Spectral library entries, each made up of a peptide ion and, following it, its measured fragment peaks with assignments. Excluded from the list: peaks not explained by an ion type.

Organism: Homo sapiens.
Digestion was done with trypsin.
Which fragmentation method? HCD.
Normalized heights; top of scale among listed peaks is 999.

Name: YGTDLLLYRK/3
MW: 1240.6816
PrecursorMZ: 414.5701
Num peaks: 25
129.103 51 y1-H2O
136.076 999 immonium Y
147.114 42 y1
193.098 50 a2
199.181 149 internal-LL-CO
217.083 48 internal-TD
221.093 65 b2
227.176 69 internal-LL
256.094 152 internal-GTD-H2O
274.105 165 internal-GTD
290.186 44 y4^2
330.166 48 internal-TDL
387.190 96 internal-GTDL
403.270 71 y6^2
437.169 75 b4
460.784 66 y7^2
466.280 365 y3
511.307 51 y8^2
530.814 78 y9-H2O^2
532.239 41 b5-H2O
539.819 260 y9^2
579.364 671 y4
692.449 399 y5
805.531 106 y6
920.560 100 y7
Estimated confidence: very high, 99%